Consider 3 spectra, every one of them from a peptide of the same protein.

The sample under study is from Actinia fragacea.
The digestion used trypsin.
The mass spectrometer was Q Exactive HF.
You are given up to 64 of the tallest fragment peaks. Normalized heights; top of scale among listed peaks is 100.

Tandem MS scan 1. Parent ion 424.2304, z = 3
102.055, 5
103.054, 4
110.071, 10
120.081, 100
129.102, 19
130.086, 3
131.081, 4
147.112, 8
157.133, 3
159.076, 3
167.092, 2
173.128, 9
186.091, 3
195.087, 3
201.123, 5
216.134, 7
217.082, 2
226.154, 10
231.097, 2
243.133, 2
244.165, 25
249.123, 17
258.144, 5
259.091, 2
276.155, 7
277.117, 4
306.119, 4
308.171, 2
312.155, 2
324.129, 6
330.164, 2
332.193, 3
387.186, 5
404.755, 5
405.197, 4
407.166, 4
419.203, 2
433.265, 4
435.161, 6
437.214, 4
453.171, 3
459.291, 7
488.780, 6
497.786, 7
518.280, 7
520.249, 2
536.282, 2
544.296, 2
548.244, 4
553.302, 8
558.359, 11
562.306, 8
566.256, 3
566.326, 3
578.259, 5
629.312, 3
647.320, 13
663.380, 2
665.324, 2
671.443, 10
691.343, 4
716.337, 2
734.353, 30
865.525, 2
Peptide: FEEGHLVSKPK, probability 99%
What each peak is:
Imm-F	120.081
y2	244.165
y1-18	129.102
a2	249.123
y5	558.359
y2-18	226.154
y6	671.443
Imm-H	110.071
y1	147.112
y10-18(2+)	553.302
y10(2+)	562.306
y4	459.291
internal SK	216.134
y9(2+)	497.786
internal EGH	324.129
y9-18(2+)	488.780
y7(2+)	404.755
Imm-E	102.055
internal EGH-18	306.119
b2	277.117
internal EGHL	437.214
y8(2+)	433.265
y9(3+)	332.193
internal GH	195.087
internal EEGH	453.171
y1-17	130.086
internal EE	259.091
y8	865.525
internal GHL	308.171
internal EE-28	231.097
internal GH-28	167.092

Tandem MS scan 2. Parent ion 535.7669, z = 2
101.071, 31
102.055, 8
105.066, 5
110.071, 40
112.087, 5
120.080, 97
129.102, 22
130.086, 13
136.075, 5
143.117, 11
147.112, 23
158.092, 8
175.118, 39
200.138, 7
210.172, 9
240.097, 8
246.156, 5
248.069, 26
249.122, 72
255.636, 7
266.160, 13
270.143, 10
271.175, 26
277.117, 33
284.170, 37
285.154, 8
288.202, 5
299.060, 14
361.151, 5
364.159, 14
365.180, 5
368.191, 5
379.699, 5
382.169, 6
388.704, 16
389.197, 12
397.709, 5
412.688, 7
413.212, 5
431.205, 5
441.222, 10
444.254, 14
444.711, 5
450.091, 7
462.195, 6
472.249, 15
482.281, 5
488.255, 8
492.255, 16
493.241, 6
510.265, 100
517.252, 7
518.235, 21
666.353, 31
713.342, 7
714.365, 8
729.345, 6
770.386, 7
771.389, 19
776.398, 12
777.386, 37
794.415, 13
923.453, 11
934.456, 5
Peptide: FEQGVPEHK, probability 99%
What each peak is:
y4	510.265
Imm-F	120.080
a2	249.122
Imm-H	110.071
y2	284.170
y7-17	777.386
b2	277.117
Imm-Q	101.071
y6	666.353
y1	147.112
y1-18	129.102
y4-18	492.255
y7-18(2+)	388.704
internal PEH	364.159
y1-17	130.086
y2-18	266.160
y7	794.415
y7-18	776.398
y7-17(2+)	389.197
y8	923.453
Imm-E	102.055
internal QGV	285.154
y4(2+)	255.636
y4-17	493.241
b4	462.195
y7(2+)	397.709
y3	413.212

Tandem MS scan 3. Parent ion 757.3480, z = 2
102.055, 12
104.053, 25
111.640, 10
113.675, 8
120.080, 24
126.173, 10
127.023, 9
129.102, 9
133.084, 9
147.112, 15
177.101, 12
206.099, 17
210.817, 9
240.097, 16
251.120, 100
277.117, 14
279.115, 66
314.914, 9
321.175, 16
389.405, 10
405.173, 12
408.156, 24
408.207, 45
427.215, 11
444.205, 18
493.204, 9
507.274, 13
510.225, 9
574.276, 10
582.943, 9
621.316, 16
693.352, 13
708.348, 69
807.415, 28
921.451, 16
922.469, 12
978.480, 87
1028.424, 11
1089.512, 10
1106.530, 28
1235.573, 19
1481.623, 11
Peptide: MFEQGNVSNVSSSK, probability 99%
What each peak is:
a2	251.120
y10	978.480
y7	708.348
b2	279.115
y4	408.207
y11	1106.530
y8	807.415
Imm-M	104.053
b3	408.156
Imm-F	120.080
y12	1235.573
y3	321.175
y9	921.451
y6	621.316
y1	147.112
internal FE	277.117
y5	507.274
internal FEQ	405.173
Imm-E	102.055
y11-17	1089.512
y1-18	129.102

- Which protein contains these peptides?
  Uncharacterized protein LOC116287130 isoform X1 (LOC116287130, A0A6P8HAV6, Actinia tenebrosa).

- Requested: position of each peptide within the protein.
  MFEQGNVSNVSSSK (191-204), FEQGVPEHK (643-651), FEEGHLVSKPK (709-719).

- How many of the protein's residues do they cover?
  covered=34; length=892 residues; coverage=4%